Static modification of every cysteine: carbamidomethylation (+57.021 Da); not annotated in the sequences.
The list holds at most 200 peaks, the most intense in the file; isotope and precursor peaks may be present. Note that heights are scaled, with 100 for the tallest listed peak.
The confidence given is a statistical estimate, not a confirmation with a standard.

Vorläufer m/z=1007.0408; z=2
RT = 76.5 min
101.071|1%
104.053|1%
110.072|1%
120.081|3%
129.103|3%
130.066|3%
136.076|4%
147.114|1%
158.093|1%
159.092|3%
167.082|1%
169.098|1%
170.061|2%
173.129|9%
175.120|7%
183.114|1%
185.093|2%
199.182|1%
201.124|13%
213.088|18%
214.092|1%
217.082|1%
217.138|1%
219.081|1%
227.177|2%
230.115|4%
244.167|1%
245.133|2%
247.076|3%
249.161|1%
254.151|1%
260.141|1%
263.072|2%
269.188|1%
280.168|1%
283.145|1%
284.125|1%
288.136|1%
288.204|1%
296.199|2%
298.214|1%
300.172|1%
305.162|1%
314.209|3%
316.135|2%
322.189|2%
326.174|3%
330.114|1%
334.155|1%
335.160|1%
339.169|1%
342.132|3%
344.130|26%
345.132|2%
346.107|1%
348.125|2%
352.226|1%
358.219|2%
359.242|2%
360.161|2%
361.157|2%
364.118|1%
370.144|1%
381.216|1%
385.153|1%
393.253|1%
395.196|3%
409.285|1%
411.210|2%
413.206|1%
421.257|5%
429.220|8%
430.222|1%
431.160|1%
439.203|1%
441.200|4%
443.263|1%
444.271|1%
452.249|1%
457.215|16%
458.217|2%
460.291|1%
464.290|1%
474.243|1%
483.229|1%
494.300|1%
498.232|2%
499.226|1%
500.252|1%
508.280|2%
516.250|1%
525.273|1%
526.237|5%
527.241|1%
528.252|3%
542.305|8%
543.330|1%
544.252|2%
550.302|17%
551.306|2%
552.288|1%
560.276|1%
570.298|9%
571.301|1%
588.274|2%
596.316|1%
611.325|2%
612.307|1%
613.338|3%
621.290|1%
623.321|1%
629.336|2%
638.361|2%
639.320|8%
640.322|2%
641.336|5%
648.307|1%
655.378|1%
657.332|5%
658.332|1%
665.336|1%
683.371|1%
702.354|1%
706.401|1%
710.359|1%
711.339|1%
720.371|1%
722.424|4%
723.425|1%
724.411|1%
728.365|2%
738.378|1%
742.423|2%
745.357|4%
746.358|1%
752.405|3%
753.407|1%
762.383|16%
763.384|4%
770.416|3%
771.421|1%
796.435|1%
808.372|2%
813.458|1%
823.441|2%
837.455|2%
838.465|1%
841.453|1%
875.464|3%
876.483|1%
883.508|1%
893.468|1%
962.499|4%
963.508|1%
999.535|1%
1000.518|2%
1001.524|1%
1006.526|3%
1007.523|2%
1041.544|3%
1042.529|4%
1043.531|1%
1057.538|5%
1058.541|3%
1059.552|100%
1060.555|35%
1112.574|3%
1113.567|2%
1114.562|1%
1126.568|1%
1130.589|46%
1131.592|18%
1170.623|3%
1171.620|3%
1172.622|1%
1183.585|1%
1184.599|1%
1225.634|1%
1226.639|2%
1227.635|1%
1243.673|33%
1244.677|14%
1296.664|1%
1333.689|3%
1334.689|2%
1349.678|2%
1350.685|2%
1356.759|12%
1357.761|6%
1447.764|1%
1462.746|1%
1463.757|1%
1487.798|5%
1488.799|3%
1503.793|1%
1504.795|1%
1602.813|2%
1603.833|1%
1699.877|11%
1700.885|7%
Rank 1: SLLPDMLLAPSIPDEVFR
Assignment confidence: 99%
Competing matches: none in contention
Molecular formula: C92H149N21O27S
Calculated mass: 2012.0652 Da
Precursor error: +0.9 ppm
Matched intensity: 75%
Source protein: Inter-alpha-trypsin inhibitor heavy chain H4 isoform X1 (ITIH4, A0A6J2C4Q0)
Protein positions: 670-687
Organism: Zalophus californianus
Order not shown by the fragments: S1-L2, P13-D14
Peak labels:
| m/z | ion |
|---|---|
| 104.05 | immonium M |
| 120.08 | immonium F |
| 158.09 | y1-NH3 |
| 167.08 | int(PS-H2O) |
| 169.10 | int(AP) |
| 173.13 | a2 |
| 175.12 | y1 |
| 183.11 | b2-H2O |
| 185.09 | int(PS) |
| 199.18 | int(LL-CO) |
| 201.12 | b2 |
| 213.09 | int(PD) |
| 214.09 | int(PD) isotope |
| 217.14 | int(ML-CO) |
| 219.08 | int(DM-CO) |
| 227.18 | int(LL) |
| 245.13 | int(ML) |
| 247.08 | int(DM) |
| 296.20 | b3-H2O |
| 298.21 | int(LLA) |
| 305.16 | y2-NH3 |
| 314.21 | b3 |
| 322.19 | y2 |
| 326.17 | int(LPD) |
| 342.13 | int(PDE) |
| 344.13 | int(PDM) |
| 345.13 | int(PDM) isotope |
| 358.22 | int(MLL) |
| 360.16 | int(DML) |
| 393.25 | b4-H2O |
| 413.21 | int(SIPD) |
| 421.26 | y3 |
| 441.20 | int(PDEV) |
| 457.22 | int(LPDM) |
| 458.22 | int(LPDM) isotope |
| 508.28 | b5-H2O |
| 550.30 | y4 |
| 551.31 | y4 isotope |
| 570.30 | int(PDMLL) |
| 571.30 | int(PDMLL) isotope |
| 588.27 | int(PDEVF) |
| 613.34 | y11-H2O++ |
| 629.34 | a6 |
| 639.32 | b6-H2O |
| 640.32 | b6-H2O isotope |
| 641.34 | int(PDMLLA) |
| 648.31 | y5-NH3 |
| 657.33 | b6 |
| 658.33 | b6 isotope |
| 742.42 | a7 |
| 745.36 | y6-NH3 |
| 746.36 | y6-NH3 isotope |
| 752.41 | b7-H2O |
| 753.41 | b7-H2O isotope |
| 762.38 | y6 |
| 763.38 | y6 isotope |
| 770.42 | b7 |
| 771.42 | b7 isotope |
| 875.46 | y7 |
| 883.51 | b8 |
| 962.50 | y8 |
| 963.51 | y8 isotope |
| 1041.54 | y9-H2O |
| 1042.53 | y9-NH3 |
| 1043.53 | y9-NH3 isotope |
| 1059.55 | y9 |
| 1060.56 | y9 isotope |
| 1112.57 | y10-H2O |
| 1130.59 | y10 |
| 1131.59 | y10 isotope |
| 1226.64 | y11-NH3 |
| 1227.64 | y11-NH3 isotope |
| 1243.67 | y11 |
| 1244.68 | y11 isotope |
| 1356.76 | y12 |
| 1357.76 | y12 isotope |
| 1487.80 | y13 |
| 1488.80 | y13 isotope |
| 1602.81 | y14 |
| 1699.88 | y15 |
| 1700.89 | y15 isotope |

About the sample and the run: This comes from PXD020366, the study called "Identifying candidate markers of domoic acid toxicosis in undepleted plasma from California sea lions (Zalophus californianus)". The sample analysed here came from Zalophus californianus. The sample: material: plasma, undepleted. The proteins were cleaved with trypsin. Acquired on Orbitrap Fusion Lumos.